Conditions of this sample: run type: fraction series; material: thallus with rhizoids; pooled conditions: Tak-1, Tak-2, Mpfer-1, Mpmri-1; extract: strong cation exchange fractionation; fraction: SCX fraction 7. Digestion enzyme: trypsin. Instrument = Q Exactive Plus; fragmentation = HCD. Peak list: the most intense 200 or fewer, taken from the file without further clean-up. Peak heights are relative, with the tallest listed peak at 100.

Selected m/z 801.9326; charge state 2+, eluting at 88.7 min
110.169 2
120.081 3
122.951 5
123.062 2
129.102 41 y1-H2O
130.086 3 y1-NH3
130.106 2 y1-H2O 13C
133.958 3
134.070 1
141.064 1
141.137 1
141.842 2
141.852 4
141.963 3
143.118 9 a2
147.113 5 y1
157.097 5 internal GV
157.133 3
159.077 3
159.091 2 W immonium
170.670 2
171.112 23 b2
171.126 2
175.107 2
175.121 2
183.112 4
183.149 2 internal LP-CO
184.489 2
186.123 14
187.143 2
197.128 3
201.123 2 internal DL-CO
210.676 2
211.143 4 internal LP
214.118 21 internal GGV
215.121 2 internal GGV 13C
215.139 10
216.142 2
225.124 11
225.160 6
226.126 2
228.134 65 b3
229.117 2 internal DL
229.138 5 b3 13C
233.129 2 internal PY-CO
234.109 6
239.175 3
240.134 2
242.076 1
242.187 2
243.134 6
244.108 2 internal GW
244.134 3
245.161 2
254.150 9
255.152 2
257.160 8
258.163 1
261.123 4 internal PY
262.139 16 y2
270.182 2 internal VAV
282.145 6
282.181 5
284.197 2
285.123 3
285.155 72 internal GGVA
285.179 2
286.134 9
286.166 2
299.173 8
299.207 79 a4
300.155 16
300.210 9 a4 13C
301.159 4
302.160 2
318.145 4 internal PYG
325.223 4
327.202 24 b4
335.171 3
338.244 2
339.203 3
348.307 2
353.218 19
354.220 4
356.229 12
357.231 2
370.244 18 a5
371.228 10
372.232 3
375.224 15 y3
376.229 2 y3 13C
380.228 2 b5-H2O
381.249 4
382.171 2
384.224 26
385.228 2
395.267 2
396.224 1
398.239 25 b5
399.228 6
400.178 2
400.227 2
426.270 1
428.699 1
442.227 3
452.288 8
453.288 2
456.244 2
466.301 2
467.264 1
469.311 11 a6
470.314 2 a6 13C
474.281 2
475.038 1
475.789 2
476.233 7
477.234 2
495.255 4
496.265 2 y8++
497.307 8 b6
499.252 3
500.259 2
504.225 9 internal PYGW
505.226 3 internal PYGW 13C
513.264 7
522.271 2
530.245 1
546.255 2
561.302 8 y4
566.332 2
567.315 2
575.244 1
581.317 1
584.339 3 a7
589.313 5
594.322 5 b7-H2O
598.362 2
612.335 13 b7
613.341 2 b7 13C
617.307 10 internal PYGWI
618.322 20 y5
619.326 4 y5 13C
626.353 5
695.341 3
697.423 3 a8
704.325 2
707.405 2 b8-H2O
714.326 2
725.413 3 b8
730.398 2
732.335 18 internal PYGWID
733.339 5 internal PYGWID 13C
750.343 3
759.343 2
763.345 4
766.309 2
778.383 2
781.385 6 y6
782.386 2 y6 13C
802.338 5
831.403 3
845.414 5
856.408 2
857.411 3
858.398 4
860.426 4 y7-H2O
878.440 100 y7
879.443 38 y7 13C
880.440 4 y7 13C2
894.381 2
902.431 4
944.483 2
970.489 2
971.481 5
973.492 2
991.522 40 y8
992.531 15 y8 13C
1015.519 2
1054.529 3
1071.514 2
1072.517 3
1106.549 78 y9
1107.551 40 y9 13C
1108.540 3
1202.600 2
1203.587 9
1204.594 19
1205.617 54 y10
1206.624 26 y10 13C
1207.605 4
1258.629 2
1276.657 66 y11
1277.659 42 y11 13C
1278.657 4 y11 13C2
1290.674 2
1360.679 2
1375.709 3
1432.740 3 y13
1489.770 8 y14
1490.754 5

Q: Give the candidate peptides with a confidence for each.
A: IGGVAVDLPYGWIDK
Posterior probability: 0.99

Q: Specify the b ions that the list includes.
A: b2, b3, b4, b5, b6, b7 and b8.

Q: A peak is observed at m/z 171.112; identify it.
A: m/z 171.112 is due to b2, that is, the first 2 residues (IG), charge 1+.

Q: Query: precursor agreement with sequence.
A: The theoretical m/z is 801.9299, which gives an error of +3.3 ppm.

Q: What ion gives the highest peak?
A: Peak at m/z 878.440, assigned y7: the last 7 residues (PYGWIDK), charge 1+.